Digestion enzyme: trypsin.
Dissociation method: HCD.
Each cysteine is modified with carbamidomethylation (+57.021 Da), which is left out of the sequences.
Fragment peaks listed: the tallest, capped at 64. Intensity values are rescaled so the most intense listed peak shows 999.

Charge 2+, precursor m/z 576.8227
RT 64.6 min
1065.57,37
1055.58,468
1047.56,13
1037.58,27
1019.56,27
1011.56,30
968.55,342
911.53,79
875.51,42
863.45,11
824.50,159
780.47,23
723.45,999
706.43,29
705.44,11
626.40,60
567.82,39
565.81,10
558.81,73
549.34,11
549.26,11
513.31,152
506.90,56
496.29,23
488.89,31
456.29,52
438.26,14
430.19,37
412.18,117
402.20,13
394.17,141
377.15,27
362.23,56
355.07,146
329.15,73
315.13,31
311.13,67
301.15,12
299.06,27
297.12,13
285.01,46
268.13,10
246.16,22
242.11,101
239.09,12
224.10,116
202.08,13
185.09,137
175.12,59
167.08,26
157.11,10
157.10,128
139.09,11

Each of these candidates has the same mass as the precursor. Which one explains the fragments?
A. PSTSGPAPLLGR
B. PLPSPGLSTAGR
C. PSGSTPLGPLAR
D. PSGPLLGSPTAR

Final answer: C, PSGSTPLGPLAR.

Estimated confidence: very strong, 99%
Peaks accounted for:
  157.10 a2
  157.11 y1-H2O
  167.08 b2-H2O
  175.12 y1
  185.09 b2
  224.10 b3-H2O
  242.11 b3
  246.16 y2
  301.15 a4
  311.13 b4-H2O
  329.15 b4
  362.23 y7++
  402.20 a5
  412.18 b5-H2O
  430.19 b5
  456.29 y4
  496.29 y5-NH3
  513.31 y5
  549.34 int(PLGPLA)
  567.82 parent-H2O++
  626.40 y6
  706.43 y7-NH3
  723.45 y7
  824.50 y8
  911.53 y9
  968.55 y10
  1037.58 y11-H2O
  1055.58 y11